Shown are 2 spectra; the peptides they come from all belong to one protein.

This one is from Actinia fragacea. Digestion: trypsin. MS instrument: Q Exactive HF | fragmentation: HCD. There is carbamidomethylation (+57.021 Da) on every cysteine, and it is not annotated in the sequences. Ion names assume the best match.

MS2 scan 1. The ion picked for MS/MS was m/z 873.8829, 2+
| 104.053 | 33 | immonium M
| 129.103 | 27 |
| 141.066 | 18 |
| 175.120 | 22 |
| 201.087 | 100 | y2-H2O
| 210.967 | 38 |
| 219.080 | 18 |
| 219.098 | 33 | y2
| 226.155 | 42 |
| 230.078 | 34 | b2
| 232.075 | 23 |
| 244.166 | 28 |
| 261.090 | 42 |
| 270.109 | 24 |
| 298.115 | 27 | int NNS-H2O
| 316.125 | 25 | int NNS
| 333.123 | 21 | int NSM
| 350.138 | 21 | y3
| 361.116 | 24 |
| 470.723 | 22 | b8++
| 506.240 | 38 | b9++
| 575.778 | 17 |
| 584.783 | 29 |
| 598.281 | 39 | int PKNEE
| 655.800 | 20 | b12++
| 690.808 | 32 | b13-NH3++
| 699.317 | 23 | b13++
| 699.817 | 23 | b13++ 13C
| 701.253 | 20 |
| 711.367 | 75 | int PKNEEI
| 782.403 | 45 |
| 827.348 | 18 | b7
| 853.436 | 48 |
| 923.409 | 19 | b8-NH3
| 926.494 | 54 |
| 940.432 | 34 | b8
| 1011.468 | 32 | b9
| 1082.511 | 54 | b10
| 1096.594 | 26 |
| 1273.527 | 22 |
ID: NDPKNEEIAANNSMEA (0.99)

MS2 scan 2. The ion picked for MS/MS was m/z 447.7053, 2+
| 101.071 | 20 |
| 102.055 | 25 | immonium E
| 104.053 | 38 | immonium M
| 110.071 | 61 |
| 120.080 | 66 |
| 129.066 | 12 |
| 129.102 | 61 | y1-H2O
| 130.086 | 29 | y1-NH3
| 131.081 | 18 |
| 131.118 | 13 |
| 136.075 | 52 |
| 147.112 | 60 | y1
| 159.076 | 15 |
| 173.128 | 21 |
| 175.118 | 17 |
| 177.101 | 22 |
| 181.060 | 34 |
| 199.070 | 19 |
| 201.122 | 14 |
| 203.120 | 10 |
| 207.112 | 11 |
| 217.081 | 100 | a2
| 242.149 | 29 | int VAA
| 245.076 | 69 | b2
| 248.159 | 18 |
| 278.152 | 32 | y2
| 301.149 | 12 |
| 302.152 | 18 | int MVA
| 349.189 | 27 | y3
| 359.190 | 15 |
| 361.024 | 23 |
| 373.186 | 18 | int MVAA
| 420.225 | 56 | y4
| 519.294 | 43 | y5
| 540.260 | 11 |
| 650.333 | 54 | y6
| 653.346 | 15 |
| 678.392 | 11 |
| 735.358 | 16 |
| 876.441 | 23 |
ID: DEMVAAMK (0.99)

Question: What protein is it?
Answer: 14-3-3-like protein (LOC116304787, A0A6P8IWK4, Actinia tenebrosa).

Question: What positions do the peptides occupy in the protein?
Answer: DEMVAAMK (21-28), NDPKNEEIAANNSMEA (139-154).

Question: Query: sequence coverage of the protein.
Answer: Coverage 9% (24/260 residues).